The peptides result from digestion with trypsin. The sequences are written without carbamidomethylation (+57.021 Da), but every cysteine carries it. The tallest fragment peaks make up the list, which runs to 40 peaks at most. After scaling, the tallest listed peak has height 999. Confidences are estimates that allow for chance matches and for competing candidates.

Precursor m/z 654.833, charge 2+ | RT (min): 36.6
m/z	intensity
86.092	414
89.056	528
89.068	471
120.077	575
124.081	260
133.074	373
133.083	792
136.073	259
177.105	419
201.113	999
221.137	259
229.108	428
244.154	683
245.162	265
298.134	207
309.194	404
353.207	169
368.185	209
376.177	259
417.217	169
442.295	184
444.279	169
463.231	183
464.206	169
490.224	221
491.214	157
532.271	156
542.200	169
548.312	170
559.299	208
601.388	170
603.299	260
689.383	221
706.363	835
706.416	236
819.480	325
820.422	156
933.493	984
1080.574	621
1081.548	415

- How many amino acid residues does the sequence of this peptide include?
  11 residues long.

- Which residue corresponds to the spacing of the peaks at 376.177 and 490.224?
  The residue matching the gap of 114.047 is asparagine (N), residue mass 114.043.

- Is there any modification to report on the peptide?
  None to report.

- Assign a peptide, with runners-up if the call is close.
  - DIFNLFDSIPK [99%]

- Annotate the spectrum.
  imm(L/I) 86.092 | imm(F) 120.077 | b3 376.177 | y4 444.279 | b4 490.224 | y9-NH3++ 532.271 | y5 559.299 | b5 603.299 | y6 706.363 | y8 933.493 | y9 1080.574

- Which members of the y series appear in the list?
  y4, y5, y6, y8 and y9.